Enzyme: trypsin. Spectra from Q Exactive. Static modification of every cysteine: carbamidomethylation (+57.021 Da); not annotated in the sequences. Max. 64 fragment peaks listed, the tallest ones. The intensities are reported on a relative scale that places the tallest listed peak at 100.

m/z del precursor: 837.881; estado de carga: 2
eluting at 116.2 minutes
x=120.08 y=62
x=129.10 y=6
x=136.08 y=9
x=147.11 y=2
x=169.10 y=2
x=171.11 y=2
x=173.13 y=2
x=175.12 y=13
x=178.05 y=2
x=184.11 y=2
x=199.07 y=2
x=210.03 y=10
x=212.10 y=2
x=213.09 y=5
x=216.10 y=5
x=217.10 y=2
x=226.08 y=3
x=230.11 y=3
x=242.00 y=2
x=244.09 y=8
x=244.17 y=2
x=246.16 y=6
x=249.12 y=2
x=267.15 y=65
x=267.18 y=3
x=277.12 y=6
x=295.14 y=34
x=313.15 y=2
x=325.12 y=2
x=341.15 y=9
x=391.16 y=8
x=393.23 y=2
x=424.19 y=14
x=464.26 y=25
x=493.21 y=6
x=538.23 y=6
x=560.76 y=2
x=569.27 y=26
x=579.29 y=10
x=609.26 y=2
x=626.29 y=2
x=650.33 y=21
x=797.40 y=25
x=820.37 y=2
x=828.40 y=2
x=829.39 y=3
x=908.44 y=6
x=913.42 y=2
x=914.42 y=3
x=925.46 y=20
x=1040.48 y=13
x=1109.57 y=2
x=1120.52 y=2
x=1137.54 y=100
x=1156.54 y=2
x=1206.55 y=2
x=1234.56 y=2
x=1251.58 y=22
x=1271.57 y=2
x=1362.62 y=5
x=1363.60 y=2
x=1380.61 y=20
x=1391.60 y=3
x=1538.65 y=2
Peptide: FFENPDQFADAFAR (very strong, 99%)
Elemental formula: C78H103N19O23; Explained intensity: 86%; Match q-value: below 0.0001
Marked peaks:
x=120.08 y=62 (F immonium)
x=129.10 y=6 (?)
x=136.08 y=9 (?)
x=147.11 y=2 (?)
x=169.10 y=2 (?)
x=171.11 y=2 (?)
x=173.13 y=2 (?)
x=175.12 y=13 (y(1))
x=178.05 y=2 (?)
x=184.11 y=2 (int NP-CO)
x=199.07 y=2 (?)
x=210.03 y=10 (?)
x=212.10 y=2 (int NP)
x=213.09 y=5 (int PD)
x=216.10 y=5 (int EN-CO)
x=217.10 y=2 (?)
x=226.08 y=3 (int EN-H2O)
x=230.11 y=3 (?)
x=242.00 y=2 (?)
x=244.09 y=8 (int EN)
x=244.17 y=2 (?)
x=246.16 y=6 (y(2))
x=249.12 y=2 (int FE-CO)
x=267.15 y=65 (a(2))
x=267.18 y=3 (?)
x=277.12 y=6 (int FE)
x=295.14 y=34 (b(2))
x=313.15 y=2 (?)
x=325.12 y=2 (?)
x=341.15 y=9 (int ENP)
x=391.16 y=8 (int FEN)
x=393.23 y=2 (y(3))
x=424.19 y=14 (b(3))
x=464.26 y=25 (y(4))
x=493.21 y=6 (?)
x=538.23 y=6 (b(4))
x=560.76 y=2 (?)
x=569.27 y=26 (y(10)^2)
x=579.29 y=10 (y(5))
x=609.26 y=2 (?)
x=626.29 y=2 (y(11)^2)
x=650.33 y=21 (y(6))
x=797.40 y=25 (y(7))
x=820.37 y=2 (?)
x=828.40 y=2 (?)
x=829.39 y=3 (?)
x=908.44 y=6 (y(8)-NH3)
x=913.42 y=2 (?)
x=914.42 y=3 (?)
x=925.46 y=20 (y(8))
x=1040.48 y=13 (y(9))
x=1109.57 y=2 (?)
x=1120.52 y=2 (?)
x=1137.54 y=100 (y(10))
x=1156.54 y=2 (?)
x=1206.55 y=2 (?)
x=1234.56 y=2 (y(11)-NH3)
x=1251.58 y=22 (y(11))
x=1271.57 y=2 (?)
x=1362.62 y=5 (y(12)-H2O)
x=1363.60 y=2 (y(12)-NH3)
x=1380.61 y=20 (y(12))
x=1391.60 y=3 (?)
x=1538.65 y=2 (?)